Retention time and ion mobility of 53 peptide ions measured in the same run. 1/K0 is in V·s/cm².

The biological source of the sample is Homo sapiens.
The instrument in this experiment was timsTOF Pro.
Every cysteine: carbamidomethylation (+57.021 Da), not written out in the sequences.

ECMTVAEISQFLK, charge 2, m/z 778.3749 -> 1/K0 1.053, RT 84.2 min
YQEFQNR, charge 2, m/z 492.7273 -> 1/K0 0.842, RT 19.5 min
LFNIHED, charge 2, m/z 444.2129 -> 1/K0 0.802, RT 42.4 min
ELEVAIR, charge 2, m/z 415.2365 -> 1/K0 0.763, RT 40.3 min
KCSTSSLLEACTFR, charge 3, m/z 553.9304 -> 1/K0 0.858, RT 45.1 min
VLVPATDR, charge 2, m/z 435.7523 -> 1/K0 0.790, RT 29.8 min
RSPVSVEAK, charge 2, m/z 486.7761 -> 1/K0 0.845, RT 14.0 min
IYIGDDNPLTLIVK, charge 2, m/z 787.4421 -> 1/K0 1.057, RT 91.0 min
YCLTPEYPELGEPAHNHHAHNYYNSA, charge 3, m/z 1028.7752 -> 1/K0 1.029, RT 47.7 min
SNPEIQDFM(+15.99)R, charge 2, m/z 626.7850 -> 1/K0 0.897, RT 38.2 min
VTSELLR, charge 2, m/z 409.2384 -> 1/K0 0.770, RT 30.4 min
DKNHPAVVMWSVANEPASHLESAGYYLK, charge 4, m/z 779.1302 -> 1/K0 1.010, RT 70.9 min
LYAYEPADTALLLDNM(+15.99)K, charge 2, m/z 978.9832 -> 1/K0 1.162, RT 73.9 min
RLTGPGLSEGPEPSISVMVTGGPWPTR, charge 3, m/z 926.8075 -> 1/K0 0.997, RT 79.2 min
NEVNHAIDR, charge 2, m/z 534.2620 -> 1/K0 0.857, RT 14.1 min
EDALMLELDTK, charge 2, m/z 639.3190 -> 1/K0 0.957, RT 64.6 min
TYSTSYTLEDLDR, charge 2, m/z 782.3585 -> 1/K0 1.029, RT 55.1 min
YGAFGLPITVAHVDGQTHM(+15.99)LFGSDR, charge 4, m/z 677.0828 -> 1/K0 0.961, RT 76.6 min
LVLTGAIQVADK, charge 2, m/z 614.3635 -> 1/K0 0.925, RT 57.9 min
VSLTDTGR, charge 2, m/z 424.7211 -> 1/K0 0.781, RT 24.5 min
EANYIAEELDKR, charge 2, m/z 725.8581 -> 1/K0 1.025, RT 44.1 min
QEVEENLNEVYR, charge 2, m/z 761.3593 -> 1/K0 0.999, RT 44.3 min
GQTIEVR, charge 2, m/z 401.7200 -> 1/K0 0.762, RT 20.1 min
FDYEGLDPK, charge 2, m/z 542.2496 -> 1/K0 0.880, RT 48.1 min
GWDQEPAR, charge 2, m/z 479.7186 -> 1/K0 0.788, RT 24.9 min
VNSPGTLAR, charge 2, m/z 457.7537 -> 1/K0 0.805, RT 22.1 min
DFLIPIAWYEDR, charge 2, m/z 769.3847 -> 1/K0 1.025, RT 100.0 min
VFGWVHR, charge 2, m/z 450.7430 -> 1/K0 0.812, RT 36.6 min
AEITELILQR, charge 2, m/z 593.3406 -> 1/K0 0.929, RT 65.7 min
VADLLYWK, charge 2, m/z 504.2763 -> 1/K0 0.827, RT 64.3 min
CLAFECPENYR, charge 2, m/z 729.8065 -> 1/K0 0.974, RT 50.0 min
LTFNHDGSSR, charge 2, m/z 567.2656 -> 1/K0 0.889, RT 18.3 min
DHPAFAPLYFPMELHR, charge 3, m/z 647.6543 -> 1/K0 0.938, RT 78.3 min
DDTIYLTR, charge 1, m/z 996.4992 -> 1/K0 1.125, RT 42.1 min
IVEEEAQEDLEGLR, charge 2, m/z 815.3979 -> 1/K0 1.050, RT 54.7 min
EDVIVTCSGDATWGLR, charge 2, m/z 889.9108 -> 1/K0 1.089, RT 65.5 min
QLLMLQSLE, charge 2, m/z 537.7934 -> 1/K0 0.860, RT 85.1 min
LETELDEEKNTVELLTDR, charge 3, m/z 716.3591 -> 1/K0 0.897, RT 68.4 min
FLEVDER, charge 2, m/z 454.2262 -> 1/K0 0.837, RT 37.4 min
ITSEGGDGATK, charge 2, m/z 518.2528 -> 1/K0 0.826, RT 1.6 min
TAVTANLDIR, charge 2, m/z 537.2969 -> 1/K0 0.870, RT 43.9 min
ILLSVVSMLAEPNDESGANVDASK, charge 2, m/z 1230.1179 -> 1/K0 1.326, RT 90.7 min
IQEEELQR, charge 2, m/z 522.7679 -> 1/K0 0.848, RT 24.8 min
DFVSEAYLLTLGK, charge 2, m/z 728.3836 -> 1/K0 1.040, RT 91.4 min
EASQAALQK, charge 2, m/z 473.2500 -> 1/K0 0.801, RT 11.0 min
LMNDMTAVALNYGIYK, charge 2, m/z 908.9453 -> 1/K0 1.104, RT 78.3 min
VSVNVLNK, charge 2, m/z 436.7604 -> 1/K0 0.778, RT 35.2 min
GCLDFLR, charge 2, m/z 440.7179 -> 1/K0 0.801, RT 55.4 min
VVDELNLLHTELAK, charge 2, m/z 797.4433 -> 1/K0 1.104, RT 66.1 min
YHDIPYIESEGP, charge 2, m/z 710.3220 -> 1/K0 0.992, RT 57.0 min
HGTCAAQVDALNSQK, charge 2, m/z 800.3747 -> 1/K0 1.066, RT 24.2 min
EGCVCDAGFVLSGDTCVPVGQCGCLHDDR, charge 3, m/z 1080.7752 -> 1/K0 1.057, RT 66.2 min
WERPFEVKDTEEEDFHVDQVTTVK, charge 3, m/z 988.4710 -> 1/K0 1.056, RT 58.6 min